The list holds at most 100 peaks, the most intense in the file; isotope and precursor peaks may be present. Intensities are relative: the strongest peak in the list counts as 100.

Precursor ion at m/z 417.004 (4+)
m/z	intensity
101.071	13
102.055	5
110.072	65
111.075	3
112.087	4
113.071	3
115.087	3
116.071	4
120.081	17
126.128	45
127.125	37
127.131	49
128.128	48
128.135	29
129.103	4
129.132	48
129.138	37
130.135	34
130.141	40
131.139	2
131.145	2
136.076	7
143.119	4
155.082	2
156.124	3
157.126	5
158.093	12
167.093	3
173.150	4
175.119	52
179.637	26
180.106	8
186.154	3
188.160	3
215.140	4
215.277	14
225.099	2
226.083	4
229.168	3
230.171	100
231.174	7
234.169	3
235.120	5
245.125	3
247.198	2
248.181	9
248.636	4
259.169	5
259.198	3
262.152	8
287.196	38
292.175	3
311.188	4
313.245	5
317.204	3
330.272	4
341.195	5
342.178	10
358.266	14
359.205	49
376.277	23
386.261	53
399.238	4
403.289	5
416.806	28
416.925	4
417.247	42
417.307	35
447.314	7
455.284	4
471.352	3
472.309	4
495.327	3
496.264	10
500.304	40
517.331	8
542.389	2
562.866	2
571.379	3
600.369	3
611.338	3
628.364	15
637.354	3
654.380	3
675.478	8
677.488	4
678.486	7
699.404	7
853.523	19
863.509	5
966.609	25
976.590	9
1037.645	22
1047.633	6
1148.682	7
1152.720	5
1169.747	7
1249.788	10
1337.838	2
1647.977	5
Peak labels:
175.119 → y1 +R
262.152 → y2 +S
359.205 → y3 +P
180.106 → y3(2+)
496.264 → y4 +H
248.636 → y4(2+)
853.523 → y5 +K(+229.16)
966.609 → y6 +L
1037.645 → y7 +A
287.196 → b1 +(+229.16)-G
386.261 → b2 +V
500.304 → b3 +N
628.364 → b4 +Q
699.404 → b5 +A
1169.747 → b7 +LK(+229.16)
158.093 → y1-NH3
245.125 → y2-NH3
341.195 → y3-H2O
342.178 → y3-NH3
1148.682 → y8-NH3
611.338 → b4-NH3
1152.720 → b7-NH3
259.198 → a1
358.266 → a2
472.309 → a3
600.369 → a4
235.120 → internal HP
471.352 → internal LK(+229.16)
495.327 → internal K(+229.16)H
542.389 → internal ALK(+229.16)
101.071 → imm Q
110.072 → imm H
112.087 → imm R-NH3
230.171 → intact tag
126.128 → reporter
127.125 → reporter
127.131 → reporter
128.128 → reporter
128.135 → reporter
129.132 → reporter
129.138 → reporter
130.135 → reporter
130.141 → reporter
131.139 → reporter
131.145 → reporter
111.075 → imm H isotope
231.174 → intact tag isotope
First choice: (+229.16)-GVNQALK(+229.16)HPSR
Certainty: 99%
Elemental formula: C67[13C]8H127N21[15N]2O19
Calculated monoisotopic mass: 1663.9888 Da

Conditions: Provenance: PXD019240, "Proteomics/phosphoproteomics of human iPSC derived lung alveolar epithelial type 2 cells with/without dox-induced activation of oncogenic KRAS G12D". Sample organism: Homo sapiens. Sample details: strain: iPSC line with NKX2-1 GFP and SFTPC tdTomato reporters; material: iPSC-derived alveolar epithelial type 2 cells; genotype: doxycycline-inducible KRAS G12D in AAVS1; extract: whole proteome; tmt mix: doxycycline vs vehicle. Peptides were generated by digestion with trypsin. Tandem mass spectra were obtained on Q Exactive HF-X. Fragments with a clear isotope pattern were recalculated as singly charged ions.